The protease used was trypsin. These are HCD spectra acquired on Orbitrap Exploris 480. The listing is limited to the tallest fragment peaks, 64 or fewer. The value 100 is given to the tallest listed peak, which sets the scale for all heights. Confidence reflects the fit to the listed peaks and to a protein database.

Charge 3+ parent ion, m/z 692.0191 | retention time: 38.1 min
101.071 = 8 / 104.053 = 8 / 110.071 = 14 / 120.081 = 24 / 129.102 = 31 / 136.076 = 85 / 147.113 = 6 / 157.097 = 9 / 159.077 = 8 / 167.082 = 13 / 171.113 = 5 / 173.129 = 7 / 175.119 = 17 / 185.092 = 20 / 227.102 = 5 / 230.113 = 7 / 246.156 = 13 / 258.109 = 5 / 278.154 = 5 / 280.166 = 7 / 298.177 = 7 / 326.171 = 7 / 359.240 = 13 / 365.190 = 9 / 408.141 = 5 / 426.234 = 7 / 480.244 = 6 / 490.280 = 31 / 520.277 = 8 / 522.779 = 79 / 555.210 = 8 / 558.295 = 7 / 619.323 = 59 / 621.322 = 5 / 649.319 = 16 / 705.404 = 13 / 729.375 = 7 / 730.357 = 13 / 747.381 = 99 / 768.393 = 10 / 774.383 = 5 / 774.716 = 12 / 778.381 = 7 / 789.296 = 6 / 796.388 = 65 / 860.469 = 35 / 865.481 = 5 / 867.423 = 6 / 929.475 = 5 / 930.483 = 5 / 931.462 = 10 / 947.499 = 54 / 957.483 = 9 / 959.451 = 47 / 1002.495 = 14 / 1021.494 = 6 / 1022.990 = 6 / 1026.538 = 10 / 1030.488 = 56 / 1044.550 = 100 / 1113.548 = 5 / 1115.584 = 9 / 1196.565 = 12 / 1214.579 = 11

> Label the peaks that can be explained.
{"y1+ +R": 175.119, "y2+ +A": 246.156, "y3+ +I": 359.240, "y4+ +M": 490.280, "y5+ +E": 619.323, "y6+ +Q": 747.381, "y7+ +I": 860.469, "y8+ +S": 947.499, "y9+ +P": 1044.550, "y9++": 522.779, "y10+ +A": 1115.584, "y10++": 558.295, "b4+": 520.277, "b5+ +E": 649.319, "b6+ +F": 796.388, "b7+ +Y": 959.451, "b8+ +A": 1030.488, "b10+ +PS": 1214.579, "y6-H2O+": 729.375, "y6-NH3+": 730.357, "y6-H2O++": 365.190, "y9-H2O+": 1026.538, "b6-H2O+": 778.381, "b10-H2O+": 1196.565, "a5+": 621.322, "a6+": 768.393, "a7+": 931.462, "a8+": 1002.495, "int(PS-CO)": 157.097, "int(PS-H2O)": 167.082, "int(PS)": 185.092, "int(QE-CO)": 230.113, "int(QE)": 258.109, "int(PSI-H2O)": 280.166, "int(PSI)": 298.177, "int(YDE)": 408.141, "int(PSIQ)": 426.234, "int(YDEF)": 555.210, "immonium Q": 101.071, "immonium M": 104.053, "immonium F": 120.081, "immonium Y": 136.076}

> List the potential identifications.
KIYDEFYAPSIQEMIAR (confidence 0.99)